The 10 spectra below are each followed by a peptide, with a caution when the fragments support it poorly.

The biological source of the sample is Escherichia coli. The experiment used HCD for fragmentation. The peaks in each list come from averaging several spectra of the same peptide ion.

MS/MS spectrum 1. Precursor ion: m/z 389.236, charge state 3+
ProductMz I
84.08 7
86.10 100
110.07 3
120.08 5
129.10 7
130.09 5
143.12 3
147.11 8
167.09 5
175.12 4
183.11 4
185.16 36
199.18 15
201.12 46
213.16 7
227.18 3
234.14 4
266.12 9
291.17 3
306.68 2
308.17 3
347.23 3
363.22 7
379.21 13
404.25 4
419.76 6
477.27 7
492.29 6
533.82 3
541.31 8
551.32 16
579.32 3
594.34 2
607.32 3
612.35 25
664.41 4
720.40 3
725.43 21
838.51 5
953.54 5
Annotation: {"147.11": "y1", "291.17": "y2", "404.25": "y3", "541.31": "y4", "612.35": "y5", "306.68": "y5²⁺", "725.43": "y6", "363.22": "y6²⁺", "838.51": "y7", "419.76": "y7²⁺", "953.54": "y8", "477.27": "y8²⁺", "533.82": "y9²⁺", "213.16": "b2", "129.10": "y1-H2O", "130.09": "y1-NH3", "594.34": "y5-H2O", "185.16": "a2", "199.18": "internal-LI-CO", "227.18": "internal-LI", "84.08": "immonium K-NH3", "86.10": "immonium L/I", "110.07": "immonium H"}
Likeliest peptide: VLDLIAHIS(cam)K - 0.99
Monoisotopic mass: 1164.6867 Da
Share of listed intensity explained: 68%
Bond coverage: 9 of 9
From protein: Glyceraldehyde-3-phosphate dehydrogenase A (gapA, P0A9B2)
Protein positions: 322-331
Organism: Escherichia coli

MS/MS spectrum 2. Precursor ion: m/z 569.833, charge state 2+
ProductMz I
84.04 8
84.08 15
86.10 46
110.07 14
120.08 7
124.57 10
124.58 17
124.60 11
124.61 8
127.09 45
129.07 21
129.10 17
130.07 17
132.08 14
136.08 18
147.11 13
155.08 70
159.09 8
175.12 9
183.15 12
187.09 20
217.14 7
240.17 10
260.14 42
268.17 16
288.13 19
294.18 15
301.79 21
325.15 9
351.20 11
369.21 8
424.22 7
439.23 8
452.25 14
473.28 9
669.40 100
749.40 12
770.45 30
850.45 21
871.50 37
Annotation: {"473.28": "y5", "669.40": "y7", "770.45": "y8", "871.50": "y9", "155.08": "b2", "268.17": "b3", "369.21": "b4", "351.20": "b4-H2O", "452.25": "b5-H2O", "127.09": "a2", "240.17": "a3", "86.10": "immonium L/I"}
Likeliest peptide: GPLTTPVGGGIR(me) - 0.90
Monoisotopic mass: 1137.6506 Da
Share of listed intensity explained: 50%
Bond coverage: 5 of 11
From protein: Isocitrate dehydrogenase [NADP] (icd, P08200)
Protein positions: 101-112
Organism: Escherichia coli

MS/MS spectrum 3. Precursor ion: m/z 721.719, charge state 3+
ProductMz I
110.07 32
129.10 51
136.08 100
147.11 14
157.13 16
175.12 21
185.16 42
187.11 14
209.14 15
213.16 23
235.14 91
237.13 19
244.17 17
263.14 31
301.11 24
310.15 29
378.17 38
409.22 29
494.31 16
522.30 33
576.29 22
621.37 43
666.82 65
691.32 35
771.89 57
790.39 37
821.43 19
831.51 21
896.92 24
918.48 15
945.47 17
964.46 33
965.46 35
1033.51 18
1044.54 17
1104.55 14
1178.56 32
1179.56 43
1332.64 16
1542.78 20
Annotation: {"175.12": "y1", "576.29": "y5", "691.32": "y6", "790.39": "y7", "918.48": "y8", "1033.51": "y9", "1104.55": "y10", "1332.64": "y12", "666.82": "y12²⁺", "1542.78": "y14", "771.89": "y14²⁺", "821.43": "y15²⁺", "213.16": "b2", "522.30": "b5", "621.37": "b6", "831.51": "b8", "185.16": "a2", "494.31": "a5", "209.14": "internal-HV-CO", "237.13": "internal-HV", "310.15": "internal-TAH", "409.22": "internal-TAHV", "110.07": "immonium H"}
Likeliest peptide: VITAHVPLPMADKVDQMAAR - 0.99
Monoisotopic mass: 2162.1340 Da
Share of listed intensity explained: 52%
Bond coverage: 11 of 19

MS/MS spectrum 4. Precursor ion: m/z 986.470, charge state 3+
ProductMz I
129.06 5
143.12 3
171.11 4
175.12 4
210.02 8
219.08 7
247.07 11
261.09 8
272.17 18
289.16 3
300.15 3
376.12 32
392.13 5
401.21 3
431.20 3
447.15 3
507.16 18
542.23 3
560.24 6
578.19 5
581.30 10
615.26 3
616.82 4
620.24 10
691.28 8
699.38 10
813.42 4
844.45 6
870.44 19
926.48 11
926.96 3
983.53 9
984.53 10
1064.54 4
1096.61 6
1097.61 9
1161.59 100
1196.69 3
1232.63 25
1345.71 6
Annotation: {"175.12": "y1", "272.17": "y2", "401.21": "y3", "844.45": "y7", "1064.54": "y9", "1161.59": "y10", "581.30": "y10²⁺", "1232.63": "y11", "616.82": "y11²⁺", "1345.71": "y12", "261.09": "internal-EM"}
Likeliest peptide: VDGRMVFERDM(ox)EMLAPGYTQTLEPR - 0.35; VDGRMVFERDMEM(ox)LAPGYTQTLEPR - 0.30; VDGRM(ox)VFERDMEMLAPGYTQTLEPR - 0.25

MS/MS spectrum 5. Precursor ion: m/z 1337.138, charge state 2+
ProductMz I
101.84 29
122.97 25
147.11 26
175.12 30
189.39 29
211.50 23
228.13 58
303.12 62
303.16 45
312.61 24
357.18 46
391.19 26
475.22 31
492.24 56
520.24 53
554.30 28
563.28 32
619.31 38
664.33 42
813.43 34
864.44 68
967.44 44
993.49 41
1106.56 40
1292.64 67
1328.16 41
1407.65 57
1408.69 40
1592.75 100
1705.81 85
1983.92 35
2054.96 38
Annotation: {"175.12": "y1", "391.19": "y3", "492.24": "y4", "563.28": "y5", "664.33": "y6", "864.44": "y8", "993.49": "y9", "1106.56": "y10", "1292.64": "y11", "1407.65": "y12", "1592.75": "y14", "1705.81": "y15", "1983.92": "y17", "2054.96": "y18", "228.13": "b2", "357.18": "b3", "520.24": "b4", "619.31": "b5", "475.22": "y4-NH3"}
Likeliest peptide: VQEYVAN(deam)YINADWIESLTATSER - 0.95
Monoisotopic mass: 2672.2606 Da
Share of listed intensity explained: 68%
Bond coverage: 17 of 22
From protein: Phosphate acetyltransferase (pta, P0A9M8)
Protein positions: 361-383
Organism: Escherichia coli

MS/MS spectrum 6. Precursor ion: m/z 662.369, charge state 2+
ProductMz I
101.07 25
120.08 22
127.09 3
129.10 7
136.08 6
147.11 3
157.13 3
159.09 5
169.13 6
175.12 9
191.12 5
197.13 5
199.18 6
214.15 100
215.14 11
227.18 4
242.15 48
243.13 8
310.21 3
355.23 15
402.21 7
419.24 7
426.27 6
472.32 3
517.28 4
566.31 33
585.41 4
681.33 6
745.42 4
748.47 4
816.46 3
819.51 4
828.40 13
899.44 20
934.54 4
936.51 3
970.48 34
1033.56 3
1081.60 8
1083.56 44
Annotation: {"175.12": "y1", "472.32": "y4", "585.41": "y5", "748.47": "y6", "819.51": "y7", "934.54": "y8", "1081.60": "y9", "243.13": "b2", "215.14": "a2", "120.08": "immonium F", "136.08": "immonium Y"}
Likeliest peptide: LEFDAYLALLR - 0.99
Monoisotopic mass: 1322.7234 Da
Share of listed intensity explained: 16%
Bond coverage: 7 of 10
From protein: TDP-N-acetylfucosamine:lipid II N-acetylfucosaminyltransferase (wecF, P56258)
Protein positions: 252-262
Organism: Escherichia coli

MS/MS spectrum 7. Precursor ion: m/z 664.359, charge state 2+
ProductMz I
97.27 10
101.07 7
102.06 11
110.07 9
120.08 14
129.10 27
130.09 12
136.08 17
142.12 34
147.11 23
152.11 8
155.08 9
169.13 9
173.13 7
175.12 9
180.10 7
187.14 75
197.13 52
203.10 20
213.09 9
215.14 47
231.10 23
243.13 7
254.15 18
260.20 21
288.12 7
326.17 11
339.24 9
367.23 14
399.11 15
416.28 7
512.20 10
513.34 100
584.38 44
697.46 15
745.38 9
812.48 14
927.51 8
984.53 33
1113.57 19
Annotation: {"147.11": "y1", "260.20": "y2", "416.28": "y4", "513.34": "y5", "584.38": "y6", "697.46": "y7", "812.48": "y8", "927.51": "y9", "984.53": "y10", "1113.57": "y11", "215.14": "b2", "129.10": "y1-H2O", "130.09": "y1-NH3", "197.13": "b2-H2O", "326.17": "b3-H2O", "187.14": "a2", "155.08": "internal-PG", "203.10": "internal-TQ(deam)-CO", "213.09": "internal-TQ(deam)-H2O", "231.10": "internal-TQ(deam)", "254.15": "internal-PGV", "288.12": "internal-TQ(deam)G", "367.23": "internal-PGVL"}
Likeliest peptide: ITQ(deam)GDDLAPGVLK - 0.99
Monoisotopic mass: 1326.7031 Da
Share of listed intensity explained: 76%
Bond coverage: 10 of 12
From protein: DNA-directed RNA polymerase subunit beta (rpoB, P0A8V2)
Protein positions: 1036-1048
Organism: Escherichia coli

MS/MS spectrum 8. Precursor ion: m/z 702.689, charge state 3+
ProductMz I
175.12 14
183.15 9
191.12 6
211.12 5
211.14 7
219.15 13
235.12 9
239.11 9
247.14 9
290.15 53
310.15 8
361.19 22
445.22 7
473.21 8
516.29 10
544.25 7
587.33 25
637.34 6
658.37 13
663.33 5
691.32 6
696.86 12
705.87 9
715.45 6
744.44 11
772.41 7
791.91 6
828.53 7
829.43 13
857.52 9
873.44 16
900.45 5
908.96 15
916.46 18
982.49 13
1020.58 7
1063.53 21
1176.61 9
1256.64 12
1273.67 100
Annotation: {"175.12": "y1", "516.29": "y4", "587.33": "y5", "658.37": "y6", "772.41": "y7", "829.43": "y8", "916.46": "y9", "1063.53": "y10", "1176.61": "y11", "1273.67": "y12", "637.34": "y12²⁺", "705.87": "y13²⁺", "791.91": "y15²⁺", "873.44": "y16²⁺", "908.96": "y17²⁺", "982.49": "y18²⁺", "290.15": "b2", "361.19": "b3", "1256.64": "y12-NH3", "696.86": "y13-H2O²⁺", "900.45": "y17-NH3²⁺", "183.15": "internal-PI-CO", "211.12": "internal-TH-CO", "211.14": "internal-PI", "235.12": "internal-HP", "239.11": "internal-TH", "310.15": "internal-ATH", "473.21": "internal-YATH"}
Likeliest peptide: (carb)-VFAYATHPIFSGNAANNLR - 0.99
Monoisotopic mass: 2105.0443 Da
Share of listed intensity explained: 83%
Bond coverage: 15 of 18
From protein: Ribose-phosphate pyrophosphokinase (prs, P0A717)
Protein positions: 244-262
Organism: Escherichia coli

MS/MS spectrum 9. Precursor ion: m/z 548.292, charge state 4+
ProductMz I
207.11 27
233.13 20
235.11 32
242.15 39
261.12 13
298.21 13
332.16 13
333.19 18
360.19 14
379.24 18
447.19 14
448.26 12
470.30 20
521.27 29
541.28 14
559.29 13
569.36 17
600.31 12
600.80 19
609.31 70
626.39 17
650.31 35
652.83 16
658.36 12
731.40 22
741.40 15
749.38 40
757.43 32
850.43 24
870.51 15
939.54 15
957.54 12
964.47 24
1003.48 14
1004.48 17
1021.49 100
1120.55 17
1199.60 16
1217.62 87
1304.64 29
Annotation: {"333.19": "y2", "521.27": "y4", "650.31": "y5", "749.38": "y6", "850.43": "y7", "964.47": "y8", "1021.49": "y9", "1217.62": "y11", "609.31": "y11²⁺", "1304.64": "y12", "652.83": "y12²⁺", "298.21": "b3", "569.36": "b6", "626.39": "b7", "1003.48": "y9-H2O", "1004.48": "y9-NH3", "1199.60": "y11-H2O", "600.31": "y11-H2O²⁺", "600.80": "y11-NH3²⁺", "233.13": "internal-M(ox)L-CO", "261.12": "internal-M(ox)L"}
Likeliest peptide: VVVTGLGM(ox)LSPVGNTVESTWK - 0.99
Monoisotopic mass: 2189.1402 Da
Share of listed intensity explained: 64%
Bond coverage: 12 of 20
From protein: 3-oxoacyl-[acyl-carrier-protein] synthase 2 (fabF, P0AAI5)
Protein positions: 6-26
Organism: Escherichia coli

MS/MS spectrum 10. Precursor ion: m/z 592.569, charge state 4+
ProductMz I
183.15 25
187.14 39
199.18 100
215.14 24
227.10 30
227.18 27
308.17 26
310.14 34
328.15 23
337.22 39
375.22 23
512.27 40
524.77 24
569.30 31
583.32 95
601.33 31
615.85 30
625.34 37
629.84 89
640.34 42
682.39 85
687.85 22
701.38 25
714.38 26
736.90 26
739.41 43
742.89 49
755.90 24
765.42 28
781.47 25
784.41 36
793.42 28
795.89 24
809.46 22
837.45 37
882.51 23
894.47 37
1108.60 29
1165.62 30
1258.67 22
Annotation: {"375.22": "y3", "583.32": "y5", "682.39": "y6", "781.47": "y7", "882.51": "y8", "1108.60": "y10", "736.90": "y14²⁺", "714.38": "y19³⁺", "227.18": "b2", "199.18": "a2", "308.17": "internal-VAH", "310.14": "internal-PET-H2O", "328.15": "internal-PET"}
Likeliest peptide: LIDK(cm)TEHPGPLPETVVAHLDK - 0.90
Monoisotopic mass: 2366.2482 Da
Share of listed intensity explained: 37%
Bond coverage: 8 of 20
From protein: S-adenosylmethionine decarboxylase proenzyme (speD, P0A7F6)
Protein positions: 91-111
Organism: Escherichia coli